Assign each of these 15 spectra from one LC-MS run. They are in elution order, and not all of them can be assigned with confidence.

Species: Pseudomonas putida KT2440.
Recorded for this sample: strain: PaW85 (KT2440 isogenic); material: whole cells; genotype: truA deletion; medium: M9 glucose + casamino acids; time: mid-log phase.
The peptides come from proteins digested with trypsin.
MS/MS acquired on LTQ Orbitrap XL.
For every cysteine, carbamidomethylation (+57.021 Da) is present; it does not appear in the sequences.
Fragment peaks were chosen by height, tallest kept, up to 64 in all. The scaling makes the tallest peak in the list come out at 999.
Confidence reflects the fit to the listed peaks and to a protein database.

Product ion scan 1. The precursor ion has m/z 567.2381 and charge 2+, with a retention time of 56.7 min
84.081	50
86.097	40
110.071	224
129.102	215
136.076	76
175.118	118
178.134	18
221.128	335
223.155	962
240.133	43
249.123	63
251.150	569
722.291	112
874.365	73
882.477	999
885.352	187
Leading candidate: TFYGESNCR
Conf.: strong, 90%
Runners-up: none in contention
Error: +0.8 ppm | Cleavages seen: 3 of 8 | Source protein: Uncharacterized protein (PP_3106, Q88I93) | Residues: 300-308
Labelled peaks: imm. Y 136.076; y1 175.118; a2 221.128; b2 249.123; y6 722.291; y7 885.352

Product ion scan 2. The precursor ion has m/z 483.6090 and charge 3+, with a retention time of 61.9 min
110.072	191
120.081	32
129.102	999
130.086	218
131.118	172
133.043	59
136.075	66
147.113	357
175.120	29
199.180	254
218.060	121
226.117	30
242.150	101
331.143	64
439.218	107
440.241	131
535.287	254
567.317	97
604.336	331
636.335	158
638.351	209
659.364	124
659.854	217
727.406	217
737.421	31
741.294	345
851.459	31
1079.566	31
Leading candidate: IQKDINVAKYEK
Conf.: very strong, 99%
Runners-up: none in contention
Error: +1.2 ppm | Cleavages seen: 8 of 11 | Source protein: Probable efflux pump outer membrane protein TtgC (ttgC, Q88N32) | Residues: 365-376
Labelled peaks: y1-H2O 129.102; y1-NH3 130.086; imm. Y 136.075; y1 147.113; b2 242.150; y3 439.218; y4 567.317; y10++ 604.336; y5 638.351; y11-H2O++ 659.364; y11-NH3++ 659.854; y6 737.421; y7 851.459; y9 1079.566

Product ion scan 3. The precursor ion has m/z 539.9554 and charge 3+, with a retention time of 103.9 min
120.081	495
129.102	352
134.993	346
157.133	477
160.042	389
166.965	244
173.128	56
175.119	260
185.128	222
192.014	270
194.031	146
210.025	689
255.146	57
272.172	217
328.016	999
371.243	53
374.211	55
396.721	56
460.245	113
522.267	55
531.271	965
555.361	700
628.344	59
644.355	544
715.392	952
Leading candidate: LASKGGNFQAICVPR
Conf.: very strong, 99%
Runners-up: none in contention
Error: -0.8 ppm | Cleavages seen: 8 of 14 | Source protein: N-succinylarginine dihydrolase (astB, Q88EI5) | Residues: 283-297
Labelled peaks: imm. F 120.081; a2 157.133; y1 175.119; b2 185.128; y2-NH3 255.146; y2 272.172; y3 371.243; y4 531.271; b7 628.344; y5 644.355; y6 715.392

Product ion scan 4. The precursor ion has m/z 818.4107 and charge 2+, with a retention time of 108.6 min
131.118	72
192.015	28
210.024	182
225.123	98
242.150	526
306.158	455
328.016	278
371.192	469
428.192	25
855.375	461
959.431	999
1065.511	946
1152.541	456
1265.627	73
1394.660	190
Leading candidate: LQELSPLPAHEDMR
Conf.: strong, 90%
Runners-up: none in contention
Error: -1.1 ppm | Cleavages seen: 6 of 13 | Source protein: Mannosyltransferase (PP_1780, Q88LZ6) | Residues: 184-197
Labelled peaks: b2-NH3 225.123; b2 242.150; y2 306.158; b3 371.192; y7++ 428.192; y7 855.375; y9 1065.511; y10 1152.541; y11 1265.627; y12 1394.660

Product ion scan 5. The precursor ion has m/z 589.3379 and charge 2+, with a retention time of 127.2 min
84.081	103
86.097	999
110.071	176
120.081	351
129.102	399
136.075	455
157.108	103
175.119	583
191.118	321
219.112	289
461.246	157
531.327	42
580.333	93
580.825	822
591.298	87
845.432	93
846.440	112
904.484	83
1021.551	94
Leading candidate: RFTIELSGVR
Conf.: strong, 90%
Runners-up: none in contention
Error: -0.2 ppm | Cleavages seen: 4 of 9 | Source protein: Ubiquinone/menaquinone biosynthesis C-methyltransferase UbiE (ubiE, Q88D17) | Residues: 58-67
Labelled peaks: imm. L/I 86.097; imm. F 120.081; y1-H2O 157.108; y1 175.119; y5 531.327; precursor-H2O++ 580.333; precursor-NH3++ 580.825; b8 904.484; y9 1021.551

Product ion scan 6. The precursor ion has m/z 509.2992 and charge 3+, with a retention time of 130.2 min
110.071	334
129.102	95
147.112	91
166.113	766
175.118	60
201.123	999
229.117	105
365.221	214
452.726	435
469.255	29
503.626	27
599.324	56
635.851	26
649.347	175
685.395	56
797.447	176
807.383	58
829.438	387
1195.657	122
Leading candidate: VREVLAELGLDRR
Conf.: strong, 90%
Runners-up: none in contention
Error: +1.4 ppm | Cleavages seen: 4 of 12 | Source protein: Precorrin-2 C(20)-methyltransferase (cobI, Q88DJ8) | Residues: 192-204
Labelled peaks: y2++ 166.113; y1 175.118; y6++ 365.221; precursor-NH3+++ 503.626; y5-NH3 599.324; y11++ 635.851; b7 797.447; b11 1195.657

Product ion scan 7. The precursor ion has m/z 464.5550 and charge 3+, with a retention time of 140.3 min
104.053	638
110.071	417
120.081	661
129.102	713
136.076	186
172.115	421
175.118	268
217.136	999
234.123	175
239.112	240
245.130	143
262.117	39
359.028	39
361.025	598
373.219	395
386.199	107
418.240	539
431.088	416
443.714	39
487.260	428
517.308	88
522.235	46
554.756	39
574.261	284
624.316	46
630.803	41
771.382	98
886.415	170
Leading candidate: MLNFDFHNPTR
Conf.: very strong, 99%
Runners-up: none in contention
Error: -1.5 ppm | Cleavages seen: 8 of 10 | Source protein: Alcohol dehydrogenase, NAD(P)-dependent (yqhD, Q88K01) | Residues: 1-11
Labelled peaks: imm. M 104.053; imm. H 110.071; imm. F 120.081; y1 175.118; a2 217.136; internal-NF-CO 234.123; b2 245.130; internal-NF 262.117; y3 373.219; y6++ 386.199; y7++ 443.714; y4 487.260; y9++ 574.261; y5 624.316; y10++ 630.803; y6 771.382; y7 886.415

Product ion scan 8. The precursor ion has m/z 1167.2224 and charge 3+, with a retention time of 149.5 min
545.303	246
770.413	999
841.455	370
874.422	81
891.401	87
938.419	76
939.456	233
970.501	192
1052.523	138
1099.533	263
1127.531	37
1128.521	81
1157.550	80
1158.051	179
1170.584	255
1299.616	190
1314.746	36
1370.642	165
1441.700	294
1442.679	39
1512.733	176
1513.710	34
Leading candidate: LRDDNPEVLNNQSSYEIAAAEAEEAPQPTATR
Conf.: strong, 90%
Runners-up: none in contention
Error: -1.3 ppm | Cleavages seen: 12 of 31 | Source protein: Ribonuclease E (rne, Q88LM4) | Residues: 485-516
Labelled peaks: y5 545.303; y7 770.413; y8 841.455; b8 939.456; y9 970.501; b9 1052.523; y10 1099.533; y11 1170.584; y12 1299.616; y13 1370.642; y14 1441.700; y15 1512.733

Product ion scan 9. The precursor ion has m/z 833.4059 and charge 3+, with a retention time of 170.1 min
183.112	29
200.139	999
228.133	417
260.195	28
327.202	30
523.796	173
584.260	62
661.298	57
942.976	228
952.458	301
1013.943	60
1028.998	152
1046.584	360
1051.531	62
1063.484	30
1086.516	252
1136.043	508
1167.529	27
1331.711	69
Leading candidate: NIVDGDHRMEPGMPESFNVLIK
Conf.: strong, 90%
Runners-up: none in contention
Error: -5.4 ppm | Cleavages seen: 10 of 21 | Source protein: DNA-directed RNA polymerase subunit beta (rpoB, Q88QP2) | Residues: 1322-1343
Labelled peaks: a2 200.139; b2 228.133; y2 260.195; b3 327.202; y9++ 523.796; b10++ 584.260; b12++ 661.298; y16++ 942.976; b18++ 1013.943; y18++ 1028.998; y9 1046.584; b19++ 1063.484; y19++ 1086.516; y20++ 1136.043; b10 1167.529; y12 1331.711

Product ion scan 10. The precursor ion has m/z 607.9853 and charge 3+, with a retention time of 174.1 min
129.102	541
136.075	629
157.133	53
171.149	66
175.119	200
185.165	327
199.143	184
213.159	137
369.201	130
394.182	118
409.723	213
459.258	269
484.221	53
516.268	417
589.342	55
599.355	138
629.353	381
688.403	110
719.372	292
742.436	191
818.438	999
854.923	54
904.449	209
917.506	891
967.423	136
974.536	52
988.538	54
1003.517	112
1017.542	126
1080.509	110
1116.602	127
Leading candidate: ICAEHQVELLLFHGR
Conf.: very strong, 99%
Runners-up: none in contention
Error: -0.8 ppm | Cleavages seen: 7 of 14 | Source protein: Phosphoenolpyruvate carboxylase (ppc, Q88MR4) | Residues: 563-577
Labelled peaks: y1 175.119; y3 369.201; b8++ 484.221; y4 516.268; y5 629.353; y6 742.436; y14++ 854.923; b8 967.423; b9 1080.509

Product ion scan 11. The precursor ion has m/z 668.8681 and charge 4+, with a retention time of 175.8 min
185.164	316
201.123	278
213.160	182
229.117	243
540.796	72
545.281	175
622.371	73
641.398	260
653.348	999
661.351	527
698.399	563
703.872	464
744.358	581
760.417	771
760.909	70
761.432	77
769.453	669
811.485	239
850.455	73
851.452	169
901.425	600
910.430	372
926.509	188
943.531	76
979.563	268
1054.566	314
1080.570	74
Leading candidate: MLRPTVIDQVLTPQHLEQAEVVR
Conf.: strong, 90%
Runners-up: none in contention
Error: -1.7 ppm | Cleavages seen: 10 of 22 | Source protein: Flagella basal body P-ring formation protein FlgA (flgA, Q88EQ9) | Residues: 171-193
Labelled peaks: internal-VI-CO 185.164; b3++ 201.123; internal-VI 213.160; internal-ID 229.117; y9++ 540.796; y11++ 653.348; b6 698.399; y12++ 703.872; y13++ 760.417; b7 811.485; b8 926.509; y8 943.531; b9 1054.566; y9 1080.570

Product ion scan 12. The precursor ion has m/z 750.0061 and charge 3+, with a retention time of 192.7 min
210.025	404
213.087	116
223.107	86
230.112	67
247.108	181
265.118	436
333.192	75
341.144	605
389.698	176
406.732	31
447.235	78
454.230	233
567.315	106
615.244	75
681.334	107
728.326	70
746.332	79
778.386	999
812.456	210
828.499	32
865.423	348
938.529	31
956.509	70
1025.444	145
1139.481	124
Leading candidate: EYPDQILSYNCSPSFNWK
Conf.: weak, 45%
Runners-up: EYPDQLLSYNCSPSFNWK, weak, 45%
The sequence fits with Ile and with Leu.
Labelled peaks (best match): internal-PD 213.087; a2 265.118; y2 333.192; internal-PDQ 341.144; y6++ 389.698; y3 447.235; internal-PDQI 454.230; internal-PDQIL 567.315; b5-H2O 615.244; y5 681.334; b6-H2O 728.326; b6 746.332; y6 778.386; y7 865.423; y8 1025.444; y9 1139.481

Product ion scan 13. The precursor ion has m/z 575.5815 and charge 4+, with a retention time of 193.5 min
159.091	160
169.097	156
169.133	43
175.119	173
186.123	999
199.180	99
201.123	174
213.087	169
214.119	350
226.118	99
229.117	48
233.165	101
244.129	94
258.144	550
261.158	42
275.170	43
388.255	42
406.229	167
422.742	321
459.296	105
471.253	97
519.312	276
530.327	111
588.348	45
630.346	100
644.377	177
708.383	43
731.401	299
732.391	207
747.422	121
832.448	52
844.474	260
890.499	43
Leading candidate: NVSGIILLDKPLGFTSNAALQK
Conf.: strong, 90%
Runners-up: none in contention
Error: +0.9 ppm | Cleavages seen: 9 of 21 | Source protein: tRNA pseudouridine synthase B (truB, A0A140FWQ8) | Residues: 10-31
Labelled peaks: a2 186.123; internal-LD-CO 201.123; b2 214.119; internal-LD 229.117; internal-DK 244.129; y2-NH3 258.144; y2 275.170; y3 388.255; y4 459.296; b5 471.253; y5 530.327; y6 644.377; y7 731.401; y8 832.448

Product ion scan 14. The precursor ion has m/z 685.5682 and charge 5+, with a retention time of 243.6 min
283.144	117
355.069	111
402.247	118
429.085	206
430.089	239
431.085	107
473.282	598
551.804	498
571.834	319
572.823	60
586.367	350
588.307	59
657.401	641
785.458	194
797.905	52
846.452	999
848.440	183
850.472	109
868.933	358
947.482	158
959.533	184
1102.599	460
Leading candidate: SLAPELLTEINLGGTAIGTGINADPGYQALAVQR
Conf.: weak, 60%
Runners-up: something unlisted, weak, 40%
Labelled peaks: y3 402.247; y4 473.282; y10++ 551.804; y5 586.367; y6 657.401; y7 785.458; y10 1102.599

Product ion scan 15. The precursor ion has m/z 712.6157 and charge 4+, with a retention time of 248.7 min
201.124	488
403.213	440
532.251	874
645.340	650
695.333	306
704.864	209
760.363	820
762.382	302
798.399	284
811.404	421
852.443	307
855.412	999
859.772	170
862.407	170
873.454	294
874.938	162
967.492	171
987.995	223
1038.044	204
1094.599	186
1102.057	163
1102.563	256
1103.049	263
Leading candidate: DGVDAMALLEEHRPDVLLLDIEMPR
Conf.: strong, 90%
Runners-up: none in contention
Error: +1.1 ppm | Cleavages seen: 7 of 24 | Source protein: Chemotaxis protein CheA (PP_4988, Q88D40) | Residues: 1556-1580
Labelled peaks: y3 403.213; y4 532.251; y5 645.340; y6 760.363; y7 873.454; b18++ 987.995; y17++ 1038.044; y18++ 1094.599; b20++ 1102.057; b20++ isotope 1102.563